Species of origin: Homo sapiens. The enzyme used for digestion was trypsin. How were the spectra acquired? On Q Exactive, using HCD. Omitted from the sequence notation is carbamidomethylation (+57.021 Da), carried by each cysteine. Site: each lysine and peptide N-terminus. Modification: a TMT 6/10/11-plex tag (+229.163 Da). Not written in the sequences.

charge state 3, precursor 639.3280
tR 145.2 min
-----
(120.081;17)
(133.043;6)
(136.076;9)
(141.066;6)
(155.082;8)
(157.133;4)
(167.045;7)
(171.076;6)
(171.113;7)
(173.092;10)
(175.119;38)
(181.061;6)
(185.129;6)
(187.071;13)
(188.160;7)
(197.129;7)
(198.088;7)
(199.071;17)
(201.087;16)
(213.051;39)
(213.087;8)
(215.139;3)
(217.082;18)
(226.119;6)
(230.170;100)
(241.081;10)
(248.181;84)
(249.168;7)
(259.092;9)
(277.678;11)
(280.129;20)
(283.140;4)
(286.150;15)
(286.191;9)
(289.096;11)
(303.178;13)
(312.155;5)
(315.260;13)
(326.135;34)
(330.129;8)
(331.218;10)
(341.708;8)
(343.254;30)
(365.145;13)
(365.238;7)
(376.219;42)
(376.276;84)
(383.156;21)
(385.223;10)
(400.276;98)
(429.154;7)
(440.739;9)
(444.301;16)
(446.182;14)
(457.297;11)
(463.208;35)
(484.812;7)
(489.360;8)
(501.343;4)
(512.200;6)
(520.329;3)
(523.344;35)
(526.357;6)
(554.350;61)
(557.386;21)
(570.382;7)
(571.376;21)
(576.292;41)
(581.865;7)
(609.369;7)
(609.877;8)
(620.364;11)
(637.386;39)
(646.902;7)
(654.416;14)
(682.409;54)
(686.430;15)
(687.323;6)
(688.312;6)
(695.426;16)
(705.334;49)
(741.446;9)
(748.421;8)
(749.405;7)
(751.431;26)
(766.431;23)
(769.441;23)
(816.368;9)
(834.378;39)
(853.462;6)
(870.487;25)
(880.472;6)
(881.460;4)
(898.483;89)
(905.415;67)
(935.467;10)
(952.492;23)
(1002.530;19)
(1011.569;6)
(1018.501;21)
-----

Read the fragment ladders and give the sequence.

With m/z 639.3280 and charge 3+, the precursor has a neutral mass of 1914.962 Da.

y series | from C-terminus | start H2O + H+ (19.018):
y1 175.119: +156.101 = R
y2 303.178: +128.059 = Q
y3 463.208: +160.030 = C(+57.02)
y4 576.292: +113.084 = L/I
y5 705.334: +129.042 = E
y6 834.378: +129.044 = E
y7 905.415: +71.037 = A
y8 1018.501: +113.086 = L/I
Delta mass, final y ion to intact peptide (MH+): 897.47 = a gap, not read here

Stepping through the b ions from the N-terminus, beginning from a proton (1.007):
b1 343.254: +342.247 = L/I with the terminal +229.16
b2 400.276: +57.022 = G
b4 554.350: +154.074 = a gap consistent with G + P
b5 682.409: +128.059 = Q
b6 769.441: +87.032 = S
b7 898.483: +129.042 = E
b8 1011.569: +113.086 = L/I

Reading, N- to C-terminus: LG[154.074]QSELAEELCQR (unresolved stretches are given as masses). Any L could be I.

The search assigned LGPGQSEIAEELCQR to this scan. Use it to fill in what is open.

- PG: calculated 154.074, observed 154.074
Its calculated mass is 1914.967 Da, and the precursor gives 1914.962.

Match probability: 0.99
Fragment annotation:
C(cam) immonium 133.043
y1 175.119
intact tag 230.170
int PGQ 283.140
y2-NH3 286.150
y2 303.178
a1 315.260
int AEE 330.129
b1 343.254
b2 400.276
y3-NH3 446.182
y3 463.208
a4 526.357
b4 554.350
y4 576.292
a5 654.416
b5 682.409
y5-H2O 687.323
y5-NH3 688.312
y5 705.334
a6 741.446
b6-H2O 751.431
b6 769.441
y6-H2O 816.368
y6 834.378
a7 870.487
b7-H2O 880.472
b7-NH3 881.460
b7 898.483
y7 905.415
b8 1011.569
y8 1018.501